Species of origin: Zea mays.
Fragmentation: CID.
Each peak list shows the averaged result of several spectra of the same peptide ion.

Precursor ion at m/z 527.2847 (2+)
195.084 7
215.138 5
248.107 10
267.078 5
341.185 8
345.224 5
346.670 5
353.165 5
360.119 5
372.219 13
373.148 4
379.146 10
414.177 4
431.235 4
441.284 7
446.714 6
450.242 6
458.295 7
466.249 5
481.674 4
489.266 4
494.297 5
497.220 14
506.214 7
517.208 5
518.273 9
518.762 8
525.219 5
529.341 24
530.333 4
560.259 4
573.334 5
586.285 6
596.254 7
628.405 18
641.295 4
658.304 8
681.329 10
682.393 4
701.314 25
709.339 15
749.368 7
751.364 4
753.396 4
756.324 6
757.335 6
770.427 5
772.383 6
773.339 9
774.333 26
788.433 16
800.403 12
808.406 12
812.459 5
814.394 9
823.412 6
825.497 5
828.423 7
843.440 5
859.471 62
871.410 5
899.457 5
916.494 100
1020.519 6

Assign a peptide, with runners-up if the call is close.
HGAC(+57.02)VALVAR
Posterior probability: 99%

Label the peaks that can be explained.
- 345.224: y3 +VAR
- 458.295: y4 +L
- 529.341: y5 +A
- 628.405: y6 +V
- 788.433: y7 +C(+57.02)
- 859.471: y8 +A
- 916.494: y9 +G
- 195.084: b2 +HG
- 525.219: b5 +AC(+57.02)V
- 596.254: b6 +A
- 709.339: b7 +L
- 808.406: b8 +V
- 441.284: y4-17
- 899.457: y9-17
- 450.242: y9-17^2+
- 248.107: b3-18
- 497.220: a5
- 518.273: parent-18^2+
- 518.762: parent-17^2+

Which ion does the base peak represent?
That's y9 at m/z 916.494, in other words the last 9 residues (GACVALVAR), charge 1+.

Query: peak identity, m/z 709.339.
m/z 709.339 is identified as b7, representing the first 7 residues (HGACVAL), charge 1+.

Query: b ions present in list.
b2, b5, b6, b7 and b8.

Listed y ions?
y3, y4, y5, y6, y7, y8 and y9.